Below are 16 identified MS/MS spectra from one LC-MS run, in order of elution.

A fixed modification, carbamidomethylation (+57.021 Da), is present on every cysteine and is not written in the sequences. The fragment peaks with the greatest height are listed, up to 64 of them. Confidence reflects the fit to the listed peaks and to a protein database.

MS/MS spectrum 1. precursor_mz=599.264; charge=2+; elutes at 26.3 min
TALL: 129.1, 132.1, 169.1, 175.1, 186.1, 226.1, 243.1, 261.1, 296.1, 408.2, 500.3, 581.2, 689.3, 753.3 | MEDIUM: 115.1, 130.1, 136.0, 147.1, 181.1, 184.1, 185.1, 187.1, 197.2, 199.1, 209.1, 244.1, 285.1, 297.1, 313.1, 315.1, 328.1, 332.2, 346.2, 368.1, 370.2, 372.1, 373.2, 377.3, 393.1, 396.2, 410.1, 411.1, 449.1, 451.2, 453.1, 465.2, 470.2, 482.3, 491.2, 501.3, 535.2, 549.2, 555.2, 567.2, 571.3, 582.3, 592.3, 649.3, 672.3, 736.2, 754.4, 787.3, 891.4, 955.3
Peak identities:
* 147.1 = y1+
* 261.1 = y2+
* 408.2 = y3+
* 555.2 = y4+
* 753.3 = y6+
* 377.3 = y6++
* 955.3 = y8+
* 243.1 = b2+
* 129.1 = y1-H2O+
* 226.1 = b2-NH3+
* 313.1 = b3-NH3+
* 754.4 = y6+ 13C
First choice: NQSDPTM(ox)FNK
Confidence: high
Calculated monoisotopic mass: 1196.5132 Da
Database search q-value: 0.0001
Protein match: Acetolactate synthase isozyme 1 small subunit (ilvN, P0ADG0)
Measured neutral mass: 1196.513 Da

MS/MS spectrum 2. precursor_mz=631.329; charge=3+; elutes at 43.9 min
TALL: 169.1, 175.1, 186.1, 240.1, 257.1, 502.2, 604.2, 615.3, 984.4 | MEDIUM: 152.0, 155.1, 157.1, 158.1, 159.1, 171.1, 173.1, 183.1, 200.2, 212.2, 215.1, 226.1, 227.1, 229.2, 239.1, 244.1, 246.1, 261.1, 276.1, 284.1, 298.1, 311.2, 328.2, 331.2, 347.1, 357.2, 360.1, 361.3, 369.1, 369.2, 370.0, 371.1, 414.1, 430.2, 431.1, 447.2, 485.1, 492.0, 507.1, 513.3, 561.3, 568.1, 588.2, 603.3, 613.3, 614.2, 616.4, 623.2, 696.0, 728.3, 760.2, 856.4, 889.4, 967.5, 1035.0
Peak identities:
* 175.1 = y1+
* 360.1 = y3+
* 431.1 = y4+
* 502.2 = y5+
* 615.3 = y6+
* 728.3 = y7+
* 856.4 = y8+
* 984.4 = y9+
* 561.3 = y10++
* 186.1 = b2+
* 257.1 = b3+
* 485.1 = b5+
* 613.3 = b6+
* 696.0 = b13++
* 157.1 = y1-H2O+
* 414.1 = y4-NH3+
* 169.1 = b2-NH3+
* 240.1 = b3-NH3+
* 229.2 = a3+
* 616.4 = y6+ 13C
First choice: GQAVEQGTHQQLLAAQGR
Confidence: high
Calculated monoisotopic mass: 1890.9660 Da
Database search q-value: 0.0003
Protein match: Multidrug resistance-like ATP-binding protein MdlB (mdlB, P0AAG7)
Measured neutral mass: 1890.965 Da

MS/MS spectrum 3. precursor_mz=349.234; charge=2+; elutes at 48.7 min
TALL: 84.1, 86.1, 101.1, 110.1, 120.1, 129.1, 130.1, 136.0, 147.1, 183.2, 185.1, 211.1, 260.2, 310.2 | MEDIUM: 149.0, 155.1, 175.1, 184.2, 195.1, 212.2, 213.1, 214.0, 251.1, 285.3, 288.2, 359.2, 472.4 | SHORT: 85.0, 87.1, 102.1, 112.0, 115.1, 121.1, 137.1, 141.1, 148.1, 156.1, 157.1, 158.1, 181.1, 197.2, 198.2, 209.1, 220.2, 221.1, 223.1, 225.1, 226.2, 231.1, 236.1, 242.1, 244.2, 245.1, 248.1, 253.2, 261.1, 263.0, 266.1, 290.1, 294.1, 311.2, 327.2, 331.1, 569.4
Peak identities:
* 147.1 = y1+
* 260.2 = y2+
* 359.2 = y3+
* 472.4 = y4+
* 569.4 = y5+
* 285.3 = y5++
* 129.1 = b2+
* 226.2 = b3+
* 242.1 = y2-H2O+
* 101.1 = a2+
* 86.1 = Imm-L/I
First choice: GAPIVIK
Confidence: high
Calculated monoisotopic mass: 696.4534 Da
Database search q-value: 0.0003
Protein match: Phosphoribosylamine--glycine ligase (purD, Q8X612)
Measured neutral mass: 696.453 Da

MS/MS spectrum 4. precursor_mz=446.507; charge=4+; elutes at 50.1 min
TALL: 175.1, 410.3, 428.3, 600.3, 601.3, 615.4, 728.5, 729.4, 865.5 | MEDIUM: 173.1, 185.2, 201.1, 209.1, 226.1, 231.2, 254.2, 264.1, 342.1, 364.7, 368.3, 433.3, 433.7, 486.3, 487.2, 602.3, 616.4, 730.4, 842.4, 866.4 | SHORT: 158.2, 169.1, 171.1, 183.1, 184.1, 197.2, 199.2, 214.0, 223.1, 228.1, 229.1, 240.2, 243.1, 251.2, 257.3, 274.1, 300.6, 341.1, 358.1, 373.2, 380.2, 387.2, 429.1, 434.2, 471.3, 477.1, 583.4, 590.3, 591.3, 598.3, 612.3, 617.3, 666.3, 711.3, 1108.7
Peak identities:
* 175.1 = y1+
* 600.3 = y5+
* 300.6 = y5++
* 728.5 = y6+
* 364.7 = y6++
* 201.1 = b2+
* 158.2 = y1-NH3+
* 358.1 = y3-NH3+
* 486.3 = y4-NH3+
* 183.1 = b2-H2O+
* 598.3 = b6-H2O+
* 173.1 = a2+
* 471.3 = y8++ or b9++
* 842.4 = b8+ or y7+
* 601.3 = y5+ 13C
First choice: AEEKGTLIVNKPQSLR
Confidence: high
Calculated monoisotopic mass: 1781.9999 Da
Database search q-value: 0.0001
Protein match: Glutathione synthetase (gshB, P58578)
Measured neutral mass: 1781.999 Da

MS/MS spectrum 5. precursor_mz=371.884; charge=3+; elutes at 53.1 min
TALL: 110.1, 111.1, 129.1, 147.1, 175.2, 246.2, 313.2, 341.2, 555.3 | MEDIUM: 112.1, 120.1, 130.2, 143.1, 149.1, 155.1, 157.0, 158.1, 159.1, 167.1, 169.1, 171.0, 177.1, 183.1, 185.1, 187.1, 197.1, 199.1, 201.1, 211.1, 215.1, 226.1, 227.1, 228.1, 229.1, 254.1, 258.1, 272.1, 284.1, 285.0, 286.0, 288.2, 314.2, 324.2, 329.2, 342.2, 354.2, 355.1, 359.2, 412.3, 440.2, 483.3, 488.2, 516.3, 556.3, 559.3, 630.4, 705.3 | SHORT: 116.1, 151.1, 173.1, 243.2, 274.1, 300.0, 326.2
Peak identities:
* 175.2 = y1+
* 246.2 = y2+
* 359.2 = y3+
* 488.2 = y4+
* 559.3 = y5+
* 228.1 = b2+
* 341.2 = b3+
* 440.2 = b4+
* 555.3 = b5+
* 158.1 = y1-NH3+
* 211.1 = b2-NH3+
* 324.2 = b3-NH3+
* 129.1 = a1+
* 313.2 = a3+
* 412.3 = a4+
* 556.3 = b5+ 13C
First choice: RALVDAELAR
Confidence: high
Calculated monoisotopic mass: 1112.6302 Da
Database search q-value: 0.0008
Protein match: Regulator of ribonuclease activity A (rraA, P0A8R2)
Measured neutral mass: 1112.630 Da

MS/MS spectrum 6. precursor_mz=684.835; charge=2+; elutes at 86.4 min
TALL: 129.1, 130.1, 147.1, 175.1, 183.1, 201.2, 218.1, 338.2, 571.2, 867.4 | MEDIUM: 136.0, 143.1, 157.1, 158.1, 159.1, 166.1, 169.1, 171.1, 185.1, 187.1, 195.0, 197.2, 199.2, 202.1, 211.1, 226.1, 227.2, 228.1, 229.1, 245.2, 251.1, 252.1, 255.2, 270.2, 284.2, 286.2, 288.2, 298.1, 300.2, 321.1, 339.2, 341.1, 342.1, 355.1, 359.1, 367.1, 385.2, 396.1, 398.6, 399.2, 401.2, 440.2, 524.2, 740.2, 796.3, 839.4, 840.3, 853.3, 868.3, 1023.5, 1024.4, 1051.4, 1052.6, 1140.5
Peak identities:
* 175.1 = y1+
* 338.2 = y2+
* 524.2 = y4+
* 740.2 = y6+
* 853.3 = y7+
* 1140.5 = y10+
* 571.2 = y10++
* 229.1 = b2+
* 157.1 = y1-H2O+
* 321.1 = y2-NH3+
* 211.1 = b2-H2O+
* 298.1 = b3-H2O+
* 385.2 = b4-H2O+
* 201.2 = a2+
* 288.2 = a3+
* 136.0 = Imm-Y
First choice: EVSSLLTDADYR
Confidence: high
Calculated monoisotopic mass: 1367.6569 Da
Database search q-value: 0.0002
Protein match: 3-deoxy-D-manno-octulosonic acid transferase (waaA, P0AC77)
Measured neutral mass: 1367.655 Da

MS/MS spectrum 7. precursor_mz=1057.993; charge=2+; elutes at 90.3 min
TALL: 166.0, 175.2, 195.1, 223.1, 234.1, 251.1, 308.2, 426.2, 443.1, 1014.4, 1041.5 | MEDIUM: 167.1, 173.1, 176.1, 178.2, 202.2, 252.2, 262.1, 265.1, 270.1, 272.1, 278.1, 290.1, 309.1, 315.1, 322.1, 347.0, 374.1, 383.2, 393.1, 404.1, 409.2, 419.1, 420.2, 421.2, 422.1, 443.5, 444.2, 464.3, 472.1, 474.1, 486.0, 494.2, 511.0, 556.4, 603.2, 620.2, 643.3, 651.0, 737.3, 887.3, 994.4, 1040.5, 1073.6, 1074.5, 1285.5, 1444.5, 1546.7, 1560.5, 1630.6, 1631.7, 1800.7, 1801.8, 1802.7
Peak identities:
* 175.2 = y1+
* 443.1 = y4+
* 556.4 = y5+
* 643.3 = y6+
* 887.3 = y8+
* 1073.6 = y10+
* 251.1 = b2+
* 308.2 = b3+
* 421.2 = b4+
* 272.1 = y2-NH3+
* 426.2 = y4-NH3+
* 290.1 = b3-H2O+
* 223.1 = a2+
* 464.3 = a5+
* 1014.4 = a9+
* 1074.5 = y10+ 13C
First choice: IHGLADCM(ox)QGEMISLPGNR
Confidence: high
Calculated monoisotopic mass: 2113.9707 Da
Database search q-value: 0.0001
Protein match: ATP synthase subunit alpha (atpA, P0ABB2)
Measured neutral mass: 2113.971 Da

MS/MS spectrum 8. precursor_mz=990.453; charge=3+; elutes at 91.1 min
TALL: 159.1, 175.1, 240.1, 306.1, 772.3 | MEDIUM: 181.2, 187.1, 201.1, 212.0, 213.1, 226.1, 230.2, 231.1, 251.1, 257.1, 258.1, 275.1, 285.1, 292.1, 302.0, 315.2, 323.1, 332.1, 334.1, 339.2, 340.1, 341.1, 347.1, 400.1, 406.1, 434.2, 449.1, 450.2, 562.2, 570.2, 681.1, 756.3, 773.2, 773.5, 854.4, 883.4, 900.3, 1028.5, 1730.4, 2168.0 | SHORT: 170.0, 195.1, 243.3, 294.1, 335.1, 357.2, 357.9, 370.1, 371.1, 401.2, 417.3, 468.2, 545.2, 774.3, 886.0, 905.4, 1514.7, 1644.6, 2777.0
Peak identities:
* 175.1 = y1+
* 347.1 = y3+
* 434.2 = y4+
* 562.2 = y5+
* 772.3 = y7+
* 900.3 = y8+
* 1028.5 = y9+
* 1514.7 = y13+
* 334.1 = b2+
* 449.1 = b3+
* 545.2 = y5-NH3+
* 883.4 = y8-NH3+
* 306.1 = a2+
* 159.1 = Imm-W
* 773.2 = y7+ 13C
First choice: FWDYQQGSWQEEQQTKQPLQSGDR
Confidence: fairly high
Calculated monoisotopic mass: 2968.3376 Da
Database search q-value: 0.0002
Protein match: PEP-dependent dihydroxyacetone kinase, dihydroxyacetone-binding subunit DhaK (dhaK, P76015)
Measured neutral mass: 2968.337 Da

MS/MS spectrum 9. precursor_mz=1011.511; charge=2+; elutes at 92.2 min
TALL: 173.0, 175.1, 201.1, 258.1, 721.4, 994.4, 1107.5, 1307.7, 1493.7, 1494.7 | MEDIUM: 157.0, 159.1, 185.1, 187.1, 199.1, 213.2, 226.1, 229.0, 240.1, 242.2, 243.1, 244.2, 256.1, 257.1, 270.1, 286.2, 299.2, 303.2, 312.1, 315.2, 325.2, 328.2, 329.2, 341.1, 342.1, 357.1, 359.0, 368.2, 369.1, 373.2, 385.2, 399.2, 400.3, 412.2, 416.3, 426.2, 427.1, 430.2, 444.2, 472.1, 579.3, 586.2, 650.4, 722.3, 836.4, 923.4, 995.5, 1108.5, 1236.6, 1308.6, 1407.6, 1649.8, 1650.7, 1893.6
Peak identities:
* 175.1 = y1+
* 303.2 = y2+
* 416.3 = y3+
* 579.3 = y4+
* 650.4 = y5+
* 721.4 = y6+
* 836.4 = y7+
* 923.4 = y8+
* 994.4 = y9+
* 1107.5 = y10+
* 1236.6 = y11+
* 1307.7 = y12+
* 1493.7 = y14+
* 1649.8 = y16+
* 173.0 = b2+
* 244.2 = b3+
* 373.2 = b4+
* 430.2 = b5+
* 586.2 = b7+
* 286.2 = y2-NH3+
* 399.2 = y3-NH3+
* 226.1 = b3-H2O+
* 412.2 = b5-H2O+
* 722.3 = y6+ 13C
* 995.5 = y9+ 13C
* 1108.5 = y10+ 13C
* 1308.6 = y12+ 13C
* 1494.7 = y14+ 13C
* 1650.7 = y16+ 13C
First choice: TAAEGVGEAELASDAAYLKR
Confidence: high
Calculated monoisotopic mass: 2021.0065 Da
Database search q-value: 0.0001
Protein match: Ribonuclease G (rng, P0A9J2)
Measured neutral mass: 2021.007 Da

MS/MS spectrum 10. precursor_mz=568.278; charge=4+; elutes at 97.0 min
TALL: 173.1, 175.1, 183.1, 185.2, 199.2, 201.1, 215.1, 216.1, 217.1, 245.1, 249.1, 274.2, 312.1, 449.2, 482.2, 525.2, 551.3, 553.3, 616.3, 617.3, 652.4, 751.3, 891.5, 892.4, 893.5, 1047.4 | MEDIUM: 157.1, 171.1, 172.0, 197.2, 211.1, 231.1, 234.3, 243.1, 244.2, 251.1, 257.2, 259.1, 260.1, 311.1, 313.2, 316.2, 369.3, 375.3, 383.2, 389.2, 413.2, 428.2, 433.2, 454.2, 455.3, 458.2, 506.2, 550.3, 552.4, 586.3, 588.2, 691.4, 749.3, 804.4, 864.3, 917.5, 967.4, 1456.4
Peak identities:
* 175.1 = y1+
* 312.1 = y2+
* 449.2 = y3+
* 586.3 = y4+
* 749.3 = y5+
* 864.3 = y6+
* 506.2 = y7++
* 375.3 = b3+
First choice: NFIHISSPSLYFDYHHHR
Confidence: high
Calculated monoisotopic mass: 2269.0817 Da
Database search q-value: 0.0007
Protein match: Uncharacterized protein YbjS (ybjS, P75821)
Measured neutral mass: 2269.083 Da

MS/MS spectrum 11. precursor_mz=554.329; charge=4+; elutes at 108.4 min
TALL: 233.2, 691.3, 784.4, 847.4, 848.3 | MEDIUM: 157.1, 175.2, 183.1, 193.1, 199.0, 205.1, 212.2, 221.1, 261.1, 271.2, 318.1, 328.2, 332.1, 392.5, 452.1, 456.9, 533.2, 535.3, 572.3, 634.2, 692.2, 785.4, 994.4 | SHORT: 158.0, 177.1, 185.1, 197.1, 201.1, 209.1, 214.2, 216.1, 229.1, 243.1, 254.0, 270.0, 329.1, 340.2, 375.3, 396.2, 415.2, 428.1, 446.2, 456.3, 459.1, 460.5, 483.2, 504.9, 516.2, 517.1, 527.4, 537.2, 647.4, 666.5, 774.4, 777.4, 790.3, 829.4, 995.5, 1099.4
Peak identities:
* 175.2 = y1+
* 572.3 = y5+
* 784.4 = y7+
* 456.9 = y8++
* 185.1 = b2+
* 396.2 = b4+
* 271.2 = y2-NH3+
* 157.1 = a2+ or y1-H2O+
* 785.4 = y7+ 13C
First choice: ALPNQPIKLDVIKPDGQVLR
Confidence: fairly high
Calculated monoisotopic mass: 2213.2896 Da
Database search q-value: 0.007
Protein match: Alpha-2-macroglobulin (yfhM, P76578)
Measured neutral mass: 2213.287 Da

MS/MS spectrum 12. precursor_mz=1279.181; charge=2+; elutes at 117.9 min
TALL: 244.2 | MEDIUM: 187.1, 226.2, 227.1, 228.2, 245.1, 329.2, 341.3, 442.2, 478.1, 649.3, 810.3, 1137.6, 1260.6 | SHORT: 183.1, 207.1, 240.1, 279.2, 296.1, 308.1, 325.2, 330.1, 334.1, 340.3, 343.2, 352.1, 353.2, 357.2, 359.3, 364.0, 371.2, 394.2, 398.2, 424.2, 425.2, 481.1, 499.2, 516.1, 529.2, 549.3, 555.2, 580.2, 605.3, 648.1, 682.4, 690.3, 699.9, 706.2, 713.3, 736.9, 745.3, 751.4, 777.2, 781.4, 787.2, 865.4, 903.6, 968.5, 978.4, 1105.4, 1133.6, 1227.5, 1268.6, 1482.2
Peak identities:
* 244.2 = y2+
* 359.3 = y3+
* 605.3 = y5+
* 649.3 = y11++
* 713.3 = y12++
* 228.2 = b2+
* 329.2 = b3+
* 442.2 = b4+
* 1260.6 = b11+
* 226.2 = y2-H2O+
* 424.2 = b4-H2O+
First choice: VKTLLNDKGYQEVITYSFVDPK
Confidence: fairly high
Calculated monoisotopic mass: 2556.3476 Da
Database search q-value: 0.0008
Protein match: Phenylalanine--tRNA ligase beta subunit (pheT, Q8XE32)
Measured neutral mass: 2556.347 Da

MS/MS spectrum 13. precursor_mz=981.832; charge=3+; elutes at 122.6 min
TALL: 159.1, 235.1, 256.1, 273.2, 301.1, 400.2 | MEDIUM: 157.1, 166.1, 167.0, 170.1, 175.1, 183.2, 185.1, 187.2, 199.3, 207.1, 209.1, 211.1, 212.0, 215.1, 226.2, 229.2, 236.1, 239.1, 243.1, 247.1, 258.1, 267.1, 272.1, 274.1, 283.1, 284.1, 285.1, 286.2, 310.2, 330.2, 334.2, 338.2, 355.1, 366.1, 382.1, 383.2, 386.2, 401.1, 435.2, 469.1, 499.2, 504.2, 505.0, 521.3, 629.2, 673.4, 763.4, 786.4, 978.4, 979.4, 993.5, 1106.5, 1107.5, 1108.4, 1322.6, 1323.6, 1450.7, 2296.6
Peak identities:
* 521.3 = y4+
* 763.4 = y6+
* 1106.5 = y9+
* 1322.6 = y11+
* 1450.7 = y12+
* 301.1 = b2+
* 400.2 = b3+
* 286.2 = y2-NH3+
* 283.1 = b2-H2O+
* 273.2 = a2+
* 382.1 = b3-H2O+ or y6++
* 993.5 = y8+ or b8+
* 159.1 = Imm-W
* 401.1 = b3+ 13C
* 1107.5 = y9+ 13C
First choice: NWVM(ox)IPHVTHFDKTDITELEAFRK
Confidence: fairly high
Calculated monoisotopic mass: 2942.4749 Da
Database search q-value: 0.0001
Protein match: Dihydrolipoyllysine-residue acetyltransferase component of pyruvate dehydrogenase complex (aceF, P06959)
Measured neutral mass: 2942.474 Da

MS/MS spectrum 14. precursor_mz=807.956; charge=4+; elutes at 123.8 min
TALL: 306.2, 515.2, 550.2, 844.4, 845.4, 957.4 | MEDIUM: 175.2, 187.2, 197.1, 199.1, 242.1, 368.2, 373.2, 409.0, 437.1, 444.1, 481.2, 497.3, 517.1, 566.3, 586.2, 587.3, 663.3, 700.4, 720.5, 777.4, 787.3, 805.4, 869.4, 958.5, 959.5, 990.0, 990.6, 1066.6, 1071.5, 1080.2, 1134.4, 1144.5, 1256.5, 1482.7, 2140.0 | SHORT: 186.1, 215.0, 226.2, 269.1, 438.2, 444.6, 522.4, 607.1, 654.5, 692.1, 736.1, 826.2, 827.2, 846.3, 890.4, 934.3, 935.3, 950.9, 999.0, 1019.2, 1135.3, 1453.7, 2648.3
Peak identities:
* 175.2 = y1+
* 373.2 = y3+
* 187.2 = y3++
* 444.1 = y4+
* 515.2 = y5+
* 586.2 = y6+
* 700.4 = y7+
* 787.3 = y8+
* 844.4 = y9+
* 957.4 = y10+
* 959.5 = y18++
* 242.1 = b2+
* 999.0 = b18++
* 1080.2 = b19++
* 720.5 = b19+++
* 497.3 = y5-H2O+
* 990.0 = b18-NH3++ or b18-H2O++
* 845.4 = y9+ 13C
* 958.5 = y10+ 13C
First choice: KIPAHMIIIASHRPDITTYLLGSNAAAVVR
Confidence: high
Calculated monoisotopic mass: 3227.7965 Da
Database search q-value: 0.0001
Protein match: Universal stress protein F (uspF, P0A4P7)
Measured neutral mass: 3227.795 Da

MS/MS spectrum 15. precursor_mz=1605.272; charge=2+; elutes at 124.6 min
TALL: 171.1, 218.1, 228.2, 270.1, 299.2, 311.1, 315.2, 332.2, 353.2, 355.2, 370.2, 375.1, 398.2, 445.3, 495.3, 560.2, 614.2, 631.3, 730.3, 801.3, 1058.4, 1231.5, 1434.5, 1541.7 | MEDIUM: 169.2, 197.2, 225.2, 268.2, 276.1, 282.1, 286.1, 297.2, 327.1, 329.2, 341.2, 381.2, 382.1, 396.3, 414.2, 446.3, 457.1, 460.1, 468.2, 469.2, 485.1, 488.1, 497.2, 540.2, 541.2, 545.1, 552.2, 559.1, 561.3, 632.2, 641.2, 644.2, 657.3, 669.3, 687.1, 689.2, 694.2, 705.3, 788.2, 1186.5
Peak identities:
* 218.1 = y2+
* 332.2 = y3+
* 445.3 = y4+
* 560.2 = y5+
* 631.3 = y6+
* 730.3 = y7+
* 801.3 = y8+
* 1058.4 = y10+
* 1186.5 = y12+
* 1434.5 = y14+
* 171.1 = b2+
* 270.1 = b3+
* 497.2 = b6+
* 644.2 = b7+
* 788.2 = b9+
* 341.2 = a4+
* 398.2 = a5+
* 469.2 = a6+
* 446.3 = y4+ 13C
* 561.3 = y5+ 13C
* 632.2 = y6+ 13C
First choice: VAVVGAM(ox)SGPVAQYGDQEFTGAEQAVADINAK
Confidence: fairly high
Calculated monoisotopic mass: 3208.5347 Da
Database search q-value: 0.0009
Measured neutral mass: 3208.529 Da

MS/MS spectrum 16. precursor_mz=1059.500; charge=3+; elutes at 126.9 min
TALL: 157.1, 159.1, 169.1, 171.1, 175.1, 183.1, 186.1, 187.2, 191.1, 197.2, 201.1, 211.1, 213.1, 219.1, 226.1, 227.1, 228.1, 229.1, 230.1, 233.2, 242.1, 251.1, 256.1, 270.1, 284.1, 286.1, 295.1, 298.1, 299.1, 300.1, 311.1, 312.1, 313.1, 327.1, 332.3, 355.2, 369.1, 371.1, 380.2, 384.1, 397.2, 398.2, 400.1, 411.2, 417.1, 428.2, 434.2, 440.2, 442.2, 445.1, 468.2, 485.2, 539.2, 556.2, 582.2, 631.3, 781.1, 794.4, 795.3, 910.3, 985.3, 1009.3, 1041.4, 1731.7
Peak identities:
* 175.1 = y1+
* 434.2 = y3+
* 794.4 = y7+
* 1731.7 = y15+
* 219.1 = b2+
* 985.3 = b17++
* 157.1 = y1-H2O+
* 191.1 = a2+
* 159.1 = Imm-W
* 795.3 = y7+ 13C
First choice: M(ox)ASGEPLNDDDRKPWLQALNDAAFAMQR
Confidence: fairly high
Calculated monoisotopic mass: 3175.4815 Da
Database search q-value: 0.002
Protein match: Thermoresistant gluconokinase (gntK, P46859)
Measured neutral mass: 3175.478 Da

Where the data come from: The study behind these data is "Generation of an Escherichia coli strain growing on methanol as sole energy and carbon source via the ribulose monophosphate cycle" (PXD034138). Organism: Escherichia coli. Conditions of this sample: material: cells. Cleaved with trypsin. Spectrometer: Orbitrap Fusion Lumos. Fragment m/z values are accurate only to about 0.5.